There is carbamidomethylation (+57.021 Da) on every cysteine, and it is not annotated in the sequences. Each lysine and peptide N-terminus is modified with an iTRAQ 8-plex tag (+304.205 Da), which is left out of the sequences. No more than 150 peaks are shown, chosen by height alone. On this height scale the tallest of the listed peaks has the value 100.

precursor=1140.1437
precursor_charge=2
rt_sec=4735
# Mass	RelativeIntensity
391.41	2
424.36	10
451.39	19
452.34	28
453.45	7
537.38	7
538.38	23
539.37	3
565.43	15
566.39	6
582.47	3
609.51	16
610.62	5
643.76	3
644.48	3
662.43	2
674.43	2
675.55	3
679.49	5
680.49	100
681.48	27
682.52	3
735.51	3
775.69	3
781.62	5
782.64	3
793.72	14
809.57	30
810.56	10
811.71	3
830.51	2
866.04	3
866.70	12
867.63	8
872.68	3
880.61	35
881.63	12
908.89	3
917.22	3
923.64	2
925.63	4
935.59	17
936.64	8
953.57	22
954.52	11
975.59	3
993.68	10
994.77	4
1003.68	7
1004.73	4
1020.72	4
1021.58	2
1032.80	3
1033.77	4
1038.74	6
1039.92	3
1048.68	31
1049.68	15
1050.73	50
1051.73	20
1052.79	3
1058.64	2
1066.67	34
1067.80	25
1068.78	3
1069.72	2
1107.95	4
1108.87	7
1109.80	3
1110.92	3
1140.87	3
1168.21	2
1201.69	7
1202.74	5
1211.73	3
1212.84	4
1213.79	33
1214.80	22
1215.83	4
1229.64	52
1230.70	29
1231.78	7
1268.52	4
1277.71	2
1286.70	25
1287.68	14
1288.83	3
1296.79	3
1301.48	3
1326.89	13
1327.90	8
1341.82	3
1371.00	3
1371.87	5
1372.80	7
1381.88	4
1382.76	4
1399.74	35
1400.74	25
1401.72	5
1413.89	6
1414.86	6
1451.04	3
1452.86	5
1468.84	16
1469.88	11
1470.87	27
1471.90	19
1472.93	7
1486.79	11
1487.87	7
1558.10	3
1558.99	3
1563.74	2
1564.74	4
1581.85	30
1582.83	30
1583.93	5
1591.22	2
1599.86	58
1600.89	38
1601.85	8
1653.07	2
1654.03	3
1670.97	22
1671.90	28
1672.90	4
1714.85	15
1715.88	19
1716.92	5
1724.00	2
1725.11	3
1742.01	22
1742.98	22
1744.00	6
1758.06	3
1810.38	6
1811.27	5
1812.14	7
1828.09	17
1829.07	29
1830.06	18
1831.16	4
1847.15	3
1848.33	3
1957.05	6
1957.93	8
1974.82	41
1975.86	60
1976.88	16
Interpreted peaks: y1 +K at 451.39, y2 +S at 538.38, y3 +A at 609.51, y5 +IA at 793.72, y6 +S at 880.61, y7 +L at 993.68, y8 +G at 1050.73, y9 +Y at 1213.79, y10 +L at 1326.89, y11 +S at 1413.89, y12 +G at 1470.87, y13 +E at 1599.86, y14 +D at 1714.85, y15 +L at 1828.09, b1 +F at 452.34, b2 +L at 565.43, b4 +DE at 809.57, b5 +G at 866.70, b6 +S at 953.57, b7 +L at 1066.67, b8 +Y at 1229.64, b9 +G at 1286.70, b10 +L at 1399.74, b11 +S at 1486.79, b13 +IA at 1670.97, b14 +A at 1742.01, b15 +S at 1829.07, y8-NH3 at 1033.77, y12-H2O at 1452.86, b6-H2O at 935.59, b7-H2O at 1048.68, b8-H2O at 1211.73, b10-H2O at 1381.88, b11-H2O at 1468.84, b14-H2O at 1724.00, a1 at 424.36, a2 at 537.38, a6 at 925.63, a8 at 1201.69, y4 or b3 at 680.49, b1 isotope at 453.45, y2 isotope at 539.37, b2 isotope at 566.39, y3 isotope at 610.62, b4 isotope at 810.56, b5 isotope at 867.63, y6 isotope at 881.63, b6-H2O isotope at 936.64, b6 isotope at 954.52, y7 isotope at 994.77, b7-H2O isotope at 1049.68, y8 isotope at 1051.73, b7 isotope at 1067.80, y9 isotope at 1214.80, b8 isotope at 1230.70, b9 isotope at 1287.68, y10 isotope at 1327.90, b10-H2O isotope at 1382.76, b10 isotope at 1400.74, y11 isotope at 1414.86, b11-H2O isotope at 1469.88, y12 isotope at 1471.90, b11 isotope at 1487.87, y13 isotope at 1600.89, b13 isotope at 1671.90, b14 isotope at 1742.98, b15 isotope at 1830.06
Ranking:
#1 FLDEGSLYGLSIAASK | 0.99
Precursor error: +2.6 ppm
Share of listed intensity explained: 71%
Bonds covered: 14 of 15
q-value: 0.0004
From protein: U3 small nucleolar RNA-associated protein 18 homolog (Utp18, A0A8I5ZPJ9)
Location: 503-518
Stretches of unproven order: I12-A13

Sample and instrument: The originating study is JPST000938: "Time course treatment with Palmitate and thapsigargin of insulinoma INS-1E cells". Species of origin: Rattus rattus. Enzyme: trypsin. The instrument was LTQ Orbitrap Velos, and the fragmentation method was CID. Low-resolution MS/MS; allow 0.5 m/z on fragment masses.